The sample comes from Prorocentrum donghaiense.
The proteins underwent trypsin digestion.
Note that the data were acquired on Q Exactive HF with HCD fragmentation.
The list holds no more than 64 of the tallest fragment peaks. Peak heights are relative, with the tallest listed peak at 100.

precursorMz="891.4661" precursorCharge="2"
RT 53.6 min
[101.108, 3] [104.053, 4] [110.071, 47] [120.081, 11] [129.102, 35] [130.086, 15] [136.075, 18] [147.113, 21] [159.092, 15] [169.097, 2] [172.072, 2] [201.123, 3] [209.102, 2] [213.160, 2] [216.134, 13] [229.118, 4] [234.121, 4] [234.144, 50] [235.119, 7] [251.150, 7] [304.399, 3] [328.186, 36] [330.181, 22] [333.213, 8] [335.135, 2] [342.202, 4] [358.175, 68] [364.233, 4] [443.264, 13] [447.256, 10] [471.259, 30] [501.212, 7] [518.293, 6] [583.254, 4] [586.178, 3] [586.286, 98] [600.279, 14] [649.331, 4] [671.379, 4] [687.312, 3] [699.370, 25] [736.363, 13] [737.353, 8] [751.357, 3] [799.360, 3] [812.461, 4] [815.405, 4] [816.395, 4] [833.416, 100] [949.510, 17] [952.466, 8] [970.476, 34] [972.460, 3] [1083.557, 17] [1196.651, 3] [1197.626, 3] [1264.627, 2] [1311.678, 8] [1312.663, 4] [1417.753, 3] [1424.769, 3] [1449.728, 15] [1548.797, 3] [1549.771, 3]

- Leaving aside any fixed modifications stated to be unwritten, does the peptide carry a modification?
  Yes, it bears cyclisation to pyroglutamate on the N-terminus.

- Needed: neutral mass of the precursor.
  1780.918 Da, which is the difference m/z − 1.00728 multiplied by 2.

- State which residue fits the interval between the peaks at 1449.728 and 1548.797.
  Peak-to-peak difference 99.069; matches valine (V), residue mass 99.068.

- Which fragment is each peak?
  - 147.113: y1
- 234.144: y2
- 333.213: y3
- 447.256: y4
- 518.293: y5
- 649.331: y6
- 736.363: y7
- 833.416: y8
- 970.476: y9
- 1083.557: y10
- 1196.651: y11
- 1311.678: y12
- 1424.769: y13
- 358.175: b3
- 471.259: b4
- 586.286: b5
- 699.370: b6
- 812.461: b7
- 949.510: b8
- 1264.627: b11
- 1449.728: b13
- 1548.797: b14
- 129.102: y1-H2O
- 130.086: y1-NH3
- 216.134: y2-H2O
- 815.405: y8-H2O
- 816.395: y8-NH3
- 952.466: y9-H2O
- 330.181: a3
- 443.264: a4
- 671.379: a6
- 201.123: internal-LD-CO
- 213.160: internal-VL
- 229.118: internal-LD
- 235.119: internal-HP
- 251.150: internal-IH
- 328.186: internal-VLD
- 342.202: internal-LDI
- 364.233: internal-IIH
- 501.212: internal-PSMAN
- 600.279: internal-PSMANV
- 101.108: immonium K
- 104.053: immonium M
- 110.071: immonium H
- 120.081: immonium F

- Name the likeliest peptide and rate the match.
  (-17.03)-QFVLDIIHPSMANVSK, probability 99%

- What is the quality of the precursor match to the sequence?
  Calculated m/z 891.4664 implies an error of -0.3 ppm.